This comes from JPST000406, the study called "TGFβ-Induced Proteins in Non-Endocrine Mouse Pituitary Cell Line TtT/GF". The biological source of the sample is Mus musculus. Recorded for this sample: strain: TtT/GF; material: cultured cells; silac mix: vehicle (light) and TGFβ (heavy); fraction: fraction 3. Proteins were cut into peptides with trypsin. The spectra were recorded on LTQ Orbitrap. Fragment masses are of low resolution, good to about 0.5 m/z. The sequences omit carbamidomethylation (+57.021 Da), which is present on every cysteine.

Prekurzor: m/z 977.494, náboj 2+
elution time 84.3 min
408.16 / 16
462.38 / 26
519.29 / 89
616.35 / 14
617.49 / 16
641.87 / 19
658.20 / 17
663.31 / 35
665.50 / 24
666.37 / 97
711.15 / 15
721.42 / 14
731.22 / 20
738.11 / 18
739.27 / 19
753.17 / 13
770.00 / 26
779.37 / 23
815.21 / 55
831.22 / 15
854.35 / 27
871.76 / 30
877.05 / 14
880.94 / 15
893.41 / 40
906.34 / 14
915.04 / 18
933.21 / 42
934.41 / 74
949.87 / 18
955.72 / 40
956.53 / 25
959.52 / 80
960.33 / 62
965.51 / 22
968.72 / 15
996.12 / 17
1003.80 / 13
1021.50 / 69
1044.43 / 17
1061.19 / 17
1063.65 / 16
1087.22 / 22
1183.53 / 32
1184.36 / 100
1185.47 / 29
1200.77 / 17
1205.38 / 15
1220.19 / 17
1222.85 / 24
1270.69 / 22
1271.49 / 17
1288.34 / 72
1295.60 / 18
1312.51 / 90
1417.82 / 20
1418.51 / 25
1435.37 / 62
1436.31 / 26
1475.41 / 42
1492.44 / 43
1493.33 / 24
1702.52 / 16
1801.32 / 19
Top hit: YEDAYQYQNIFGPLVK(+6) (prob. 99%)
Modifications: a heavy SILAC label on K16
Matched intensity: 53%
Backbone bonds with an ion: 12 of 15
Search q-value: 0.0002
Order not shown by the fragments: Y1-E2, P13-L14, V15-K16
Annotation: y10 (1184.36) | y6 (666.37) | y11 (1312.51) | y5 (519.29) | b10 (1288.34) | y9 (1021.50) | b11 (1435.37) | b12 (1492.44) | b7 (933.21) | y12 (1475.41) | y8 (893.41) | y10+i (1185.47) | b6 (770.00) | y4 (462.38) | b11+i (1436.31) | b11-17 (1418.51) | b12+i (1493.33) | y7 (779.37) | b5 (641.87) | y11-17 (1295.60) | b7-18 (915.04) | b8 (1061.19) | b14 (1702.52) | b3 (408.16) | y14^2 (831.22) | b6-17 (753.17)